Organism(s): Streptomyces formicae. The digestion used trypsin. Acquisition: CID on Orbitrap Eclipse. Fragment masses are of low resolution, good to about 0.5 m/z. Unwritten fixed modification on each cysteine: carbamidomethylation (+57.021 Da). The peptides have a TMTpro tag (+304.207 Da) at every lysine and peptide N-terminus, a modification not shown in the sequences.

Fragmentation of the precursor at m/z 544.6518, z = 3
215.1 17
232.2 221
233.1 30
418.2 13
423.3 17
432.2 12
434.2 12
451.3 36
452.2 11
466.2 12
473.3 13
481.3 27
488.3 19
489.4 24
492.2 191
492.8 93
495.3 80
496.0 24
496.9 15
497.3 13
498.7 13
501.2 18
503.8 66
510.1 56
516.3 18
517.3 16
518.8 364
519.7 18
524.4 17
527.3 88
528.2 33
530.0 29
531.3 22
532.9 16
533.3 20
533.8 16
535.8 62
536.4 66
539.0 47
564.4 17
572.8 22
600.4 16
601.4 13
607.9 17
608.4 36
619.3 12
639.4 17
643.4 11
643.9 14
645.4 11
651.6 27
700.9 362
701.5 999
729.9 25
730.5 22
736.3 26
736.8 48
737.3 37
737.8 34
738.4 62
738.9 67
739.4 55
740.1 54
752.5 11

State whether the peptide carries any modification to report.
No reportable modification.

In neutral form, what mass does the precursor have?
By the relation M = (m/z − 1.00728) × 3, M is 1630.934 Da.

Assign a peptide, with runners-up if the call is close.
1) EREVLGLIADGR (99%)

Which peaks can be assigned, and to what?
- 232.2: y2
- 531.3: y5
- 700.9: b10(2+)

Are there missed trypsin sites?
1 missed: after R2.

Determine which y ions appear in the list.
y2 and y5.

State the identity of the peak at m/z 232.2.
m/z 232.2 is y2: the last 2 residues (GR), charge 1+.

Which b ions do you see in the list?
b10.